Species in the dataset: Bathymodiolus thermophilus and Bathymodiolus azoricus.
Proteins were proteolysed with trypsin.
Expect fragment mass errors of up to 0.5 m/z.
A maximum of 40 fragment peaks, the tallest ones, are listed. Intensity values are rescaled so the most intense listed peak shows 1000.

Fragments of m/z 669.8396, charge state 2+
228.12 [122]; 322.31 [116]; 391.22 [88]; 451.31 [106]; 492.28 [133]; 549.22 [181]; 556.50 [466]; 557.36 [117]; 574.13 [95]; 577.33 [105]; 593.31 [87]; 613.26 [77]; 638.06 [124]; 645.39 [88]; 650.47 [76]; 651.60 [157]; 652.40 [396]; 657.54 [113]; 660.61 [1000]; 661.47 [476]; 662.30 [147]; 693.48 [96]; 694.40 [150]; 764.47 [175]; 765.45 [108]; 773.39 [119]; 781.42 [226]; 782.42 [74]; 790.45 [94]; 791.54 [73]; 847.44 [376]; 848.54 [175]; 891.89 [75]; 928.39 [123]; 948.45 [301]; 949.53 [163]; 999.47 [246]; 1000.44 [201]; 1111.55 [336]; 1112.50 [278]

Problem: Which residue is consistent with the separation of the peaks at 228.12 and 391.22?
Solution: With a residue mass of 163.06, tyrosine (Y) matches the gap of 163.10.

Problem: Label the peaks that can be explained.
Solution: 847.44 -> y8 | 948.45 -> y9 +T | 1111.55 -> y10 +Y | 556.50 -> y10++ | 613.26 -> y11++ +N | 228.12 -> b2 +LN | 391.22 -> b3 +Y | 645.39 -> y6-NH3 | 492.28 -> y4 or b4 | 549.22 -> y5 or b5 | 773.39 -> b7-NH3 or y7-NH3 | 790.45 -> y7 or b7 | 660.61 -> prec-H2O++ | 848.54 -> y8 isotope | 949.53 -> y9 isotope | 1112.50 -> y10 isotope

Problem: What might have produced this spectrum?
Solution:
1. LNYTGQLGDVMK [99%]

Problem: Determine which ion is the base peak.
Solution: At m/z 660.61 the ion is prec-H2O++, which denotes the whole peptide after loss of water.